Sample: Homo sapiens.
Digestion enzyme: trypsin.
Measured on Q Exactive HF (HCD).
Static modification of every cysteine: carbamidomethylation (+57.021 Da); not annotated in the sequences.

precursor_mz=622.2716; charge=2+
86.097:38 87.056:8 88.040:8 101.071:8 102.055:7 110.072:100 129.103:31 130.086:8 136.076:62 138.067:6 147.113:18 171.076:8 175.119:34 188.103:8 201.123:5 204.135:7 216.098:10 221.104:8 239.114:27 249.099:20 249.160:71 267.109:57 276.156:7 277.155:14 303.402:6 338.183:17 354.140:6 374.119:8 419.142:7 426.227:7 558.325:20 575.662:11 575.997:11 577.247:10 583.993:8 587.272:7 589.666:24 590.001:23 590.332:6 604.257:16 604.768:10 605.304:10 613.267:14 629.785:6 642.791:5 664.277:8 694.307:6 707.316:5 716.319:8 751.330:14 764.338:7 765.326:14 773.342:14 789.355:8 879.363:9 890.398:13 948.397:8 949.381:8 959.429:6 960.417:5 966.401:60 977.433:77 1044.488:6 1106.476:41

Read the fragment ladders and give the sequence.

Precursor (2+) at m/z 622.2716: neutral mass 1242.529 Da.

y-ion ladder, read starting at the C-terminus, from H2O plus a proton (19.018):
y1 175.119: +156.101 = R
y2 338.183: +163.064 = Y
y? 789.355: +451.172 = a gap (residues unknown)
y? 890.398: +101.043 = T
y? 977.433: +87.035 = S
y? 1106.476: +129.043 = E
Subtract the last y ion from the whole peptide (MH+): 137.06 = H

b ladder, starting at 1.007 for a proton, read from the N-terminus:
b2 267.109: +266.102 = a mass that would fit E + H
b3 354.140: +87.031 = S

Combined: HEST{451.172}YR. These steps give only the mass of each gap.

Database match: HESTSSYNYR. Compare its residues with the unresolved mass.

451.172 Da is SSYN, whose residues add up to 451.170.
The whole peptide comes to 1242.527 Da, against 1242.529 measured.

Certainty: very strong
Marked peaks: imm. N at 87.056, imm. E at 102.055, imm. H at 110.072, imm. Y at 136.076, y1 at 175.119, a2 at 239.114, b2-H2O at 249.099, b2 at 267.109, y2 at 338.183, b3 at 354.140, parent-H2O++ at 613.267, y6 at 789.355, y7 at 890.398, y8-H2O at 959.429, y8 at 977.433, y9 at 1106.476